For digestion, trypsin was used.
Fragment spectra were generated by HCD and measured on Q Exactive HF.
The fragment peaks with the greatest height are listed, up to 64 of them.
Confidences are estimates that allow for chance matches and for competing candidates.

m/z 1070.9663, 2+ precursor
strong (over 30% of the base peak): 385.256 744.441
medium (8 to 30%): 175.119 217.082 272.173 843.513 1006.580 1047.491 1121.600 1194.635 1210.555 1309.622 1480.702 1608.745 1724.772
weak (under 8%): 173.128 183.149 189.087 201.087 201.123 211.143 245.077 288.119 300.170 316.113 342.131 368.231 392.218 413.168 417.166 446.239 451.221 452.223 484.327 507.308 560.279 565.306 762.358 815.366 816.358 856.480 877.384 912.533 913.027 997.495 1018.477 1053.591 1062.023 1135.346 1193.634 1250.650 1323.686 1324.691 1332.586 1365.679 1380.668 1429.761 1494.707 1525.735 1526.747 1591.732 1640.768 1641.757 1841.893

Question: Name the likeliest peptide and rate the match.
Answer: SEAEDEDDEDYVPYVPLR
Conf.: 0.99
Not ruled out: nothing close

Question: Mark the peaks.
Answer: [(175.119, "y1"), (183.149, "PL-CO internal"), (189.087, "a2"), (201.087, "EA internal"), (211.143, "PL internal"), (217.082, "b2"), (245.077, "ED internal"), (288.119, "b3"), (316.113, "AED internal"), (368.231, "y3-NH3"), (385.256, "y3"), (417.166, "b4"), (484.327, "y4"), (744.441, "y6"), (843.513, "y7"), (1006.580, "y8"), (1121.600, "y9"), (1135.346, "b10"), (1250.650, "y10"), (1365.679, "y11"), (1480.702, "y12"), (1591.732, "y13-H2O"), (1724.772, "y14")]

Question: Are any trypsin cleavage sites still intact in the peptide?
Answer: There are none.